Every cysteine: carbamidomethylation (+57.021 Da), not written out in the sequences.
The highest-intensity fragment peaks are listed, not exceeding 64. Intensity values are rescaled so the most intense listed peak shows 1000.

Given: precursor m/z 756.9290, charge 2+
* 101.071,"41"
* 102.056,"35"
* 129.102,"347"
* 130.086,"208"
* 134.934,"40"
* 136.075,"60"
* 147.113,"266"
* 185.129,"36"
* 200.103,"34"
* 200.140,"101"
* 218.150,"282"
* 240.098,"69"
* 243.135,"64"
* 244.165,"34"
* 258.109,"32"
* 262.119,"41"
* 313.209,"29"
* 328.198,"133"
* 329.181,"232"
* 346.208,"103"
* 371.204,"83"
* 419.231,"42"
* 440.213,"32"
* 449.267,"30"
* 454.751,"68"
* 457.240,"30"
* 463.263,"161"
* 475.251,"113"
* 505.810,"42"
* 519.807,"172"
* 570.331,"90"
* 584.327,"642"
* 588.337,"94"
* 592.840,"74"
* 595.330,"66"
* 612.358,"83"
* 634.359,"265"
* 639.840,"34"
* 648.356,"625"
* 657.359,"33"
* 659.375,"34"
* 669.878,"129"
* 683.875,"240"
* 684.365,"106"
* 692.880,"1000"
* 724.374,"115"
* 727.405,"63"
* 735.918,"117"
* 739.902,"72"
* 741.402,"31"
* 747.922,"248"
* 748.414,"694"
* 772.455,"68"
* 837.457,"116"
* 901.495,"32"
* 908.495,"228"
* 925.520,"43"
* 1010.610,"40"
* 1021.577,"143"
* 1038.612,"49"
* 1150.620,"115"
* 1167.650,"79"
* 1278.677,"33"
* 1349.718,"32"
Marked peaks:
147.113: y1+
218.150: y2+
346.208: y3+
475.251: y4+
588.337: y5+
659.375: y6+
772.455: y7+
901.495: y8+
313.209: b2+
612.358: b5+
741.402: b6+
371.204: b6++
925.520: b8+
463.263: b8++
1038.612: b9+
519.807: b9++
1167.650: b10+
584.327: b10++
648.356: b11++
683.875: b12++
129.102: y1-H2O+
130.086: y1-NH3+
200.140: y2-H2O+
328.198: y3-H2O+
329.181: y3-NH3+
457.240: y4-H2O+
669.878: y12-H2O++
595.330: b5-NH3+
724.374: b6-NH3+
837.457: b7-NH3+
419.231: b7-NH3++
908.495: b8-NH3+
454.751: b8-NH3++
1021.577: b9-NH3+
1150.620: b10-NH3+
1278.677: b11-NH3+
639.840: b11-NH3++
1349.718: b12-NH3+
1010.610: a9+
747.922: precursor-H2O++
748.414: precursor-NH3++
185.129: internal LA
200.103: internal QA
240.098: internal EQ-H2O
243.135: internal EL
258.109: internal EQ
101.071: imm(Q)
102.056: imm(E)
Shortlist:
- RRVAEELALEQAK - very high, 99%
Mods: none
Precursor error: +1.0 ppm
Matched intensity: 76%
Bond coverage: 9 of 12
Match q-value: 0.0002
Protein: MICOS complex subunit Mic19 (Chchd3, Q9CRB9)
Residues: 64-76
Taxon: Mus musculus
Observed mass: 1511.843 Da

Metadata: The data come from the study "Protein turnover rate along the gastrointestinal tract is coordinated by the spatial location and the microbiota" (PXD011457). The specimen is from Mus musculus. The sample: treatment: germ-free. Proteins were cut into peptides with trypsin. These are HCD spectra.